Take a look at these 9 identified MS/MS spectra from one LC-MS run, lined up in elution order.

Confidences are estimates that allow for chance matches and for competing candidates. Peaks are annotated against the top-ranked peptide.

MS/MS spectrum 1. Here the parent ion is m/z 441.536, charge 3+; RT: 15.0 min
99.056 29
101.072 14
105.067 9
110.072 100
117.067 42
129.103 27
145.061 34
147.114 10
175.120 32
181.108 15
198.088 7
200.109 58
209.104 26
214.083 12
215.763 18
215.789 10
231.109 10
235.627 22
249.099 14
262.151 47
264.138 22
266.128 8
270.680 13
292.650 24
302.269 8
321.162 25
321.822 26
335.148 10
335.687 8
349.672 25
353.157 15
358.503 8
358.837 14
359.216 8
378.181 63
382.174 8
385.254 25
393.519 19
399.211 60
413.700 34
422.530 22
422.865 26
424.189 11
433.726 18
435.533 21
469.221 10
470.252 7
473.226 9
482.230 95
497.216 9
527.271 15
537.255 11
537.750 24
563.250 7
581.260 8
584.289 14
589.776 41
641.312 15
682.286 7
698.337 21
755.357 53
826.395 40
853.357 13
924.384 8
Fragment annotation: 175.120 -> y1 | 262.151 -> y2 | 399.211 -> y3 | 200.109 -> y3++ | 470.252 -> y4 | 235.627 -> y4++ | 527.271 -> y5 | 264.138 -> y5++ | 584.289 -> y6 | 292.650 -> y6++ | 641.312 -> y7 | 321.162 -> y7++ | 698.337 -> y8 | 349.672 -> y8++ | 755.357 -> y9 | 378.181 -> y9++ | 826.395 -> y10 | 413.700 -> y10++ | 482.230 -> y11++ | 589.776 -> y13++ | 393.519 -> y13+++ | 422.530 -> y14+++ | 145.061 -> b2 | 497.216 -> b5 | 682.286 -> b8 | 853.357 -> b11 | 924.384 -> b12 | 473.226 -> y11-H2O++ | 537.255 -> y12-H2O++ | 537.750 -> y12-NH3++ | 581.260 -> y13-NH3++ | 214.083 -> b3-H2O | 117.067 -> a2 | 469.221 -> a5 | 435.533 -> p-H2O+++ | 181.108 -> HA-CO internal | 209.104 -> HA internal | 266.128 -> QH internal | 335.148 -> SQH-H2O internal | 353.157 -> SQH internal | 101.072 -> imm(Q) | 110.072 -> imm(H) | 422.865 -> y14+++ M+1
Sequence: GSSQHAGGGGGAHSR
Chance of being right: 0.99
Molecular formula: C50H79N23O20 | Bonds covered: 13 of 14 | From protein: Poly(A) binding protein, cytoplasmic 4-like (Esi_0018_0154, D7FNP3) | Observed mass: 1321.586 Da

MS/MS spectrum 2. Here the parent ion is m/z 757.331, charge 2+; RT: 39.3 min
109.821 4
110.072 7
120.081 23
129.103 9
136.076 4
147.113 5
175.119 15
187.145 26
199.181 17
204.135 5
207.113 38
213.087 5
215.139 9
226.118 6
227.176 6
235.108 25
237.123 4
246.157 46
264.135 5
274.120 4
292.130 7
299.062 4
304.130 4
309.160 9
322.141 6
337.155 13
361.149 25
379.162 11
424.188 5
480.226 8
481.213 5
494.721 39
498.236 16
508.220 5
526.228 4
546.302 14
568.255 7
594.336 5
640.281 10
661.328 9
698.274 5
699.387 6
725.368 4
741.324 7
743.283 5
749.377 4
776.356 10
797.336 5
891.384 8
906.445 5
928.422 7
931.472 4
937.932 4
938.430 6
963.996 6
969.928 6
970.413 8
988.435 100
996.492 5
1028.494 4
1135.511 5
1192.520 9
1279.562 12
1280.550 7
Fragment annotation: 175.119 -> y1 | 246.157 -> y2 | 546.302 -> y5 | 661.328 -> y6 | 776.356 -> y7 | 891.384 -> y8 | 988.435 -> y9 | 494.721 -> y9++ | 1135.511 -> y10 | 568.255 -> y10++ | 1192.520 -> y11 | 1279.562 -> y12 | 640.281 -> y12++ | 235.108 -> b2 | 322.141 -> b3 | 379.162 -> b4 | 526.228 -> b5 | 304.130 -> b3-H2O | 361.149 -> b4-H2O | 508.220 -> b5-H2O | 207.113 -> a2 | 498.236 -> a5 | 213.087 -> PD internal | 274.120 -> FSG-H2O internal | 292.130 -> FSG internal | 120.081 -> imm(F)
Sequence: SFSGFPDDDGKDAR
Chance of being right: 0.99
Molecular formula: C64H92N18O25 | Bonds covered: 10 of 13 | From protein: Similar to DEK oncogene (DNA binding) (Esi_0042_0039, D7G0W0) | Observed mass: 1512.647 Da

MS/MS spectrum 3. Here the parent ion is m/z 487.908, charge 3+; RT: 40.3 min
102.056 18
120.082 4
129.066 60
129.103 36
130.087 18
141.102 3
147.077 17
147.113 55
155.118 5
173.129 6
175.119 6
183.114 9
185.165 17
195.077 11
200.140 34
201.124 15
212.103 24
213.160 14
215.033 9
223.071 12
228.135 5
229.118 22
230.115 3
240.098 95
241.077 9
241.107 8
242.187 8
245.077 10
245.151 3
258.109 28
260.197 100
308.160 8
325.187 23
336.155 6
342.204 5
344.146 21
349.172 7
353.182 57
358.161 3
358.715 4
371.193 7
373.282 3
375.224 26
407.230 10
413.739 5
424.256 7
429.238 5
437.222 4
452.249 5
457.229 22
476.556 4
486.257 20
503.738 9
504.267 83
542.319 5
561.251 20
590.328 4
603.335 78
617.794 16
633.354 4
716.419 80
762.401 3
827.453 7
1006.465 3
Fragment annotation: 147.113 -> y1 | 349.172 -> y3 | 633.354 -> y6 | 762.401 -> y7 | 1006.465 -> y9 | 503.738 -> y9++ | 561.251 -> y10++ | 617.794 -> y11++ | 228.135 -> b2 | 129.103 -> y1-H2O | 130.087 -> y1-NH3 | 437.222 -> y8-H2O++ | 200.140 -> a2 | 102.056 -> imm(E)
Sequence: NLLDDEEKGVSDK
Chance of being right: 0.90
Molecular formula: C60H100N16O26 | Bonds covered: 7 of 12 | From protein: Molecular chaperones GRP78/BiP/KAR2, HSP70 superfamily (HSP, D7FQC8) | Observed mass: 1460.702 Da
Probable co-eluting peptide: EQLVEDIK/2 at m/z 487.26, with 258.109 -> b2 | 260.197 -> y2 | 371.193 -> b3 | 375.224 -> y3 | 504.267 -> y4 | 603.335 -> y5 | 716.419 -> y6

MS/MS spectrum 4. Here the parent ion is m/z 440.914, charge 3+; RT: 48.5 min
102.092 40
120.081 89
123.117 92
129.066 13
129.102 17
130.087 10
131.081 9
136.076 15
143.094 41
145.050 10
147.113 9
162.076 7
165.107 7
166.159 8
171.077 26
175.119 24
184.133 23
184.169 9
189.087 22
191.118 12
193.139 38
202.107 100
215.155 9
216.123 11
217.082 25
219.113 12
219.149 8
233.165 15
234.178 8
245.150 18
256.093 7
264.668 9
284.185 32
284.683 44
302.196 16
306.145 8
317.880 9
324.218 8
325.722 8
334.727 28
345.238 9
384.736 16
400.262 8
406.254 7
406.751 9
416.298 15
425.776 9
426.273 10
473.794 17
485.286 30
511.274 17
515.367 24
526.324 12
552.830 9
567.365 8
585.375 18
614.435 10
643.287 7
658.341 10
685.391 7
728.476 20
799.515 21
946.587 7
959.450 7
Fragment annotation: 175.119 -> y1 | 416.298 -> y3 | 515.367 -> y4 | 614.435 -> y5 | 728.476 -> y6 | 799.515 -> y7 | 400.262 -> y7++ | 946.587 -> y8 | 473.794 -> y8++ | 552.830 -> y10++ | 217.082 -> b2 | 189.087 -> a2 | 306.145 -> SAF internal | 426.273 -> NVVL internal | 120.081 -> imm(F)
Sequence: TDSAFANVVLKR
Chance of being right: 0.99
Molecular formula: C58H97N17O18 | Bonds covered: 8 of 11 | From protein: Cytoplasmic ribosomal protein L18 (Esi_0017_0105, D7FML2) | Observed mass: 1319.720 Da

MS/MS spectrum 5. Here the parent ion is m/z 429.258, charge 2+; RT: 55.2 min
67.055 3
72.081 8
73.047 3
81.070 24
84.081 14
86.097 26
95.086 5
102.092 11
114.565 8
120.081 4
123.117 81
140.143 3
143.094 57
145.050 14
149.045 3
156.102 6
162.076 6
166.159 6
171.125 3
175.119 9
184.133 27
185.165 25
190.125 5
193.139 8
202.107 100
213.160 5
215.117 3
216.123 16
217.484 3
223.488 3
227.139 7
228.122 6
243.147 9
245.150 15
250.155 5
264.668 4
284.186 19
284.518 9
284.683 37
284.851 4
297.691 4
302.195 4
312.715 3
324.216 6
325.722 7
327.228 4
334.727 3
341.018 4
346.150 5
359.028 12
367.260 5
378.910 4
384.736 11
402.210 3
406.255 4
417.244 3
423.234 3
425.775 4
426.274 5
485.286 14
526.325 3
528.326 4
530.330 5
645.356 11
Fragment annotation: 175.119 -> y1 | 417.244 -> y3 | 530.330 -> y4 | 645.356 -> y5 | 213.160 -> b2 | 185.165 -> a2 | 72.081 -> imm(V) | 86.097 -> imm(L/I)
Sequence: LVDLLER
Chance of being right: 0.90
Molecular formula: C38H68N10O12 | Bonds covered: 4 of 6 | From protein: RNA helicase (Esi_0186_0022, D8LH21) | Observed mass: 856.501 Da

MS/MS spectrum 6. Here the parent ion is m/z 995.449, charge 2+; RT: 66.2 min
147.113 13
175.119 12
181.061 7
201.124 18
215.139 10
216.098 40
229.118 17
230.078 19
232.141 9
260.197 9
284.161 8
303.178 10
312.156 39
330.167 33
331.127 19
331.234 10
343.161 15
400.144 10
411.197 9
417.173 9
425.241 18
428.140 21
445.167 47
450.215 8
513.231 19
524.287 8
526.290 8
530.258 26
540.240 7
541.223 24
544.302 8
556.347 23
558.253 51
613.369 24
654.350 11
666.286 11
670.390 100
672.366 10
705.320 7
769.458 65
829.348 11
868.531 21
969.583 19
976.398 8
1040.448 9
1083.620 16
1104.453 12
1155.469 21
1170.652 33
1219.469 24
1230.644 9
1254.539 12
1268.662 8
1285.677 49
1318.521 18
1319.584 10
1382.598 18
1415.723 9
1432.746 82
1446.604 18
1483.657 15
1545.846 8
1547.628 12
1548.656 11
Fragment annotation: 175.119 -> y1 | 232.141 -> y2 | 303.178 -> y3 | 450.215 -> y4 | 666.286 -> y6 | 829.348 -> y7 | 976.398 -> y8 | 1104.453 -> y9 | 1219.469 -> y10 | 1318.521 -> y11 | 1446.604 -> y13 | 1547.628 -> y14 | 229.118 -> b2 | 330.167 -> b3 | 544.302 -> b5 | 672.366 -> b7 | 1040.448 -> y9-CH4SO | 1155.469 -> y10-CH4SO | 1254.539 -> y11-CH4SO | 1382.598 -> y13-CH4SO | 1483.657 -> y14-CH4SO | 312.156 -> b3-H2O | 425.241 -> b4-H2O | 526.290 -> b5-H2O | 654.350 -> b7-H2O | 201.124 -> a2 | 343.161 -> VDQ internal
Sequence: DLTLTGAVDQM(+15.99)YSEM(+15.99)AGR
Chance of being right: 0.99
Molecular formula: C81H132N22O32S2 | Bonds covered: 14 of 17 | From protein: Ribosomal protein L18 (Esi_0321_0011, D8LL36) | Observed mass: 1988.883 Da
Probable co-eluting peptide: SQDNIFDSNTVVGGPQAIK/2 at m/z 995.50, with 147.113 -> y1 | 216.098 -> b2 | 260.197 -> y2 | 331.127 -> b3 | 331.234 -> y3 | 445.167 -> b4 | 556.347 -> y5 | 558.253 -> b5 | 613.369 -> y6 | 670.390 -> y7 | 705.320 -> b6 | 769.458 -> y8 | 868.531 -> y9 | 1083.620 -> y11 | 1170.652 -> y12 | 1285.677 -> y13 | 1432.746 -> y14

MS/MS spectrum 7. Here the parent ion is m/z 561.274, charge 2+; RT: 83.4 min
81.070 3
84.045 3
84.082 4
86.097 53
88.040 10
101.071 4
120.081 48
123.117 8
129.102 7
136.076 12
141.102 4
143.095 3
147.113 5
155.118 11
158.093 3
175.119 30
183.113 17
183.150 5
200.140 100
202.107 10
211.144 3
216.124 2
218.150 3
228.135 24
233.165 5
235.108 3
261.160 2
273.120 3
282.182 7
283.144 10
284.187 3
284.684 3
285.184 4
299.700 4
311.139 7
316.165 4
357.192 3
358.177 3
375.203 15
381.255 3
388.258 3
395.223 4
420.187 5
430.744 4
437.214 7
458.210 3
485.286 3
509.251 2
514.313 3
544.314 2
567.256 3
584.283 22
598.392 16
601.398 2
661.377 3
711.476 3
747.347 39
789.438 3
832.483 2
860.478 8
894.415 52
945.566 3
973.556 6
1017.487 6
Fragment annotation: 175.119 -> y1 | 437.214 -> y3 | 584.283 -> y4 | 747.347 -> y5 | 894.415 -> y6 | 228.135 -> b2 | 375.203 -> b3 | 158.093 -> y1-NH3 | 273.120 -> y2-NH3 | 420.187 -> y3-NH3 | 567.256 -> y4-NH3 | 357.192 -> b3-H2O | 358.177 -> b3-NH3 | 200.140 -> a2 | 233.165 -> LF-CO internal | 261.160 -> LF internal | 283.144 -> FY-CO internal | 311.139 -> FY internal | 458.210 -> FYF internal | 86.097 -> imm(L/I) | 88.040 -> imm(D) | 120.081 -> imm(F) | 136.076 -> imm(Y)
Sequence: NLFYFFDR
Chance of being right: 0.99
Molecular formula: C56H72N12O13 | Bonds covered: 5 of 7 | From protein: Uncharacterized protein (Esi_0023_0084, D8LIW7) | Observed mass: 1120.533 Da
Probable co-eluting peptide: IRPFFQALIPIAVAK/3 at m/z 562.02, with 147.113 -> y1 | 218.150 -> y2 | 388.258 -> y4 | 514.313 -> b4 | 598.392 -> y6 | 711.476 -> y7 | 789.438 -> b6 | 860.478 -> b7

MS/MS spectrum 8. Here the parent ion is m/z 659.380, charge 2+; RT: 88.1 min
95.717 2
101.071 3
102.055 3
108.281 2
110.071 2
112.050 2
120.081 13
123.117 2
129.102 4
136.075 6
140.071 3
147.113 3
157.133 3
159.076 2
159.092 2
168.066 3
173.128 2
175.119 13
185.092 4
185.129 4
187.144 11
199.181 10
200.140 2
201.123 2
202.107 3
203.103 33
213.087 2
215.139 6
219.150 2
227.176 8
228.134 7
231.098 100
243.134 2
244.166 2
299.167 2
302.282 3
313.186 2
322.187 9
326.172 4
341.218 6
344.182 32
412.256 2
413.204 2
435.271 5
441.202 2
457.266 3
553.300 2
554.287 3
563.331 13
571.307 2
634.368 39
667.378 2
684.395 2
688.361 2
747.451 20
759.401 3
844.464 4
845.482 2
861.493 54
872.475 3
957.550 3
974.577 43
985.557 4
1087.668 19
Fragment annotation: 175.119 -> y1 | 322.187 -> y2 | 435.271 -> y3 | 563.331 -> y4 | 634.368 -> y5 | 747.451 -> y6 | 861.493 -> y7 | 974.577 -> y8 | 1087.668 -> y9 | 231.098 -> b2 | 344.182 -> b3 | 457.266 -> b4 | 571.307 -> b5 | 684.395 -> b6 | 844.464 -> y7-NH3 | 957.550 -> y8-NH3 | 213.087 -> b2-H2O | 326.172 -> b3-H2O | 553.300 -> b5-H2O | 554.287 -> b5-NH3 | 203.103 -> a2 | 157.133 -> LA-CO internal | 185.129 -> LA internal | 199.181 -> IL-CO internal | 200.140 -> LN-CO internal | 215.139 -> EI-CO internal | 227.176 -> IL internal | 228.134 -> LN internal | 243.134 -> EI internal | 313.186 -> LAQ internal | 341.218 -> ILN internal | 412.256 -> LNLA internal | 101.071 -> imm(Q) | 102.055 -> imm(E) | 120.081 -> imm(F)
Sequence: TEILNLAQIFR
Chance of being right: 0.99
Molecular formula: C60H100N16O17 | Bonds covered: 9 of 10 | From protein: Acetolactate synthase small subunit (ilvH, D1J7C0) | Observed mass: 1316.745 Da

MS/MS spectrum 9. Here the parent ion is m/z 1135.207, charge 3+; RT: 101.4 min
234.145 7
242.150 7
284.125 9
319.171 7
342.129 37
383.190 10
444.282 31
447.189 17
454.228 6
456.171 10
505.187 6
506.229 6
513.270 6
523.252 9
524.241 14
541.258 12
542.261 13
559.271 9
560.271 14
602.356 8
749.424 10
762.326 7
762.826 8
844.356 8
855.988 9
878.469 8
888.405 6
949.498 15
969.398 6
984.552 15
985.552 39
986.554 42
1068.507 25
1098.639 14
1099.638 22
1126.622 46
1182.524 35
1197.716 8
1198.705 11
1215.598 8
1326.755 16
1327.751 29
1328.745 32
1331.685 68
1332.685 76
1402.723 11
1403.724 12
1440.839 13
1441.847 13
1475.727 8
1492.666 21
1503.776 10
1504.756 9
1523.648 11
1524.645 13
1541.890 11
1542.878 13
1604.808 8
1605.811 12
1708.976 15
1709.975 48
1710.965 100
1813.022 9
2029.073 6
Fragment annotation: 234.145 -> y2 | 444.282 -> y4 | 602.356 -> y6 | 749.424 -> y7 | 878.469 -> y8 | 949.498 -> y9 | 1331.685 -> y13 | 1402.723 -> y14 | 1503.776 -> y15 | 1604.808 -> y16 | 1182.524 -> b12 | 1523.648 -> b15 | 1332.685 -> y13 M+1 | 1403.724 -> y14 M+1 | 1524.645 -> b15 M+1 | 1605.811 -> y16 M+1
Sequence: FVGGFAM(+15.99)AGDVNPEDYLTTAPDAVAEFSAPISK
Chance of being right: 0.90
Molecular formula: C153H227N35O51S | Bonds covered: 12 of 32 | From protein: Uncharacterized protein (Esi_0039_0042, D7FZW7) | Observed mass: 3402.599 Da

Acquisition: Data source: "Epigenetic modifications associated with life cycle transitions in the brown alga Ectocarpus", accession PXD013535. Biological source: Ectocarpus siliculosus. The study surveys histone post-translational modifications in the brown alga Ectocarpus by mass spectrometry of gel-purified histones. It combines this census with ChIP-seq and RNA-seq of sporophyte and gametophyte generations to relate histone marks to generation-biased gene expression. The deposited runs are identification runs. Experimental condition: strain: Ec32; material: histones from isolated nuclei; extract: acid-extracted histones, SDS-PAGE gel band, protease digest. Digested with trypsin. Mass spectrometer Q Exactive HF-X, fragmentation HCD.